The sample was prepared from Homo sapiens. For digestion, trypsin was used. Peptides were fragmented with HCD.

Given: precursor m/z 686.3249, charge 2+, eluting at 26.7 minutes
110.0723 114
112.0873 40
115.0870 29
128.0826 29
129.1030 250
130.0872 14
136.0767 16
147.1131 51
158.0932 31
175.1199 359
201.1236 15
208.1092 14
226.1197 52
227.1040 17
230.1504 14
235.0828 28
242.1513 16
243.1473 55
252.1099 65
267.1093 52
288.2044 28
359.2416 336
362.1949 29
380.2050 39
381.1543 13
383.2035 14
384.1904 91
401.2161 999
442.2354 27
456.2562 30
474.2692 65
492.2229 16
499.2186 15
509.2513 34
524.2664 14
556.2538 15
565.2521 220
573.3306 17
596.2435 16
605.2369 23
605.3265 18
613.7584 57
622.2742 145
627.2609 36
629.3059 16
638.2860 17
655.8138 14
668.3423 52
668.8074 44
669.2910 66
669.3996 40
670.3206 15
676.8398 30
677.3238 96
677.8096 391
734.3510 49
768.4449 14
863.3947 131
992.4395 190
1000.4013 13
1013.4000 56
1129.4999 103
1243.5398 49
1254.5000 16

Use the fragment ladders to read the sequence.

Taking the precursor at m/z 686.3249 with its charge of 2+, we get a neutral mass of 1370.635 Da.

y ions, from the C-terminus, starting at water plus a proton (19.018):
y1 175.1199: +156.1021 = R
y2 288.2044: +113.0845 = L/I
y3 359.2416: +71.0372 = A
y4 474.2692: +115.0276 = maybe D
y6 734.3510: +260.0818 = a gap, perhaps E + M
y7 863.3947: +129.0437 = E
y8 992.4395: +129.0448 = E
y9 1129.4999: +137.0604 = H
y10 1243.5398: +114.0399 = N
Remaining mass between the last y ion and MH+: 128.10 = K

Beginning at a proton (1.007), read the b ions from the N-terminus:
b2 243.1473: +242.1400 = a gap, perhaps E + L/I, or K + N
b3 380.2050: +137.0577 = H
b4 509.2513: +129.0463 = E
b5 638.2860: +129.0347 = E
b(n) 1013.4000: +375.1140 = a gap, left open
Remainder from the last b ion to MH+ minus water: 340.23 = a gap, left open

From these steps alone: KNHEE[260.0818 Da][115.0276 Da]ALR. Leu and Ile weigh the same, so both are written L.

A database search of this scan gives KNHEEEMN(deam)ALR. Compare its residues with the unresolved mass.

- EM: calculated 260.083, observed 260.0818
- N(deam): calculated 115.027, observed 115.0276
The peptide's calculated mass is 1370.625 Da.

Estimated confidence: secure
Peak annotations:
110.0723 → imm. H
112.0873 → imm. R-NH3
158.0932 → y1-NH3
175.1199 → y1
226.1197 → b2-NH3
243.1473 → b2
252.1099 → NH internal
267.1093 → HE internal
288.2044 → y2
359.2416 → y3
362.1949 → b3-H2O
380.2050 → b3
381.1543 → NHE internal
456.2562 → y4-H2O
474.2692 → y4
492.2229 → b4-NH3
509.2513 → b4
565.2521 → y9^2+
613.7584 → y10-NH3^2+
622.2742 → y10^2+
638.2860 → b5
677.3238 → p-H2O^2+
677.8096 → p-NH3^2+
734.3510 → y6
863.3947 → y7
992.4395 → y8
1013.4000 → b8
1129.4999 → y9
1243.5398 → y10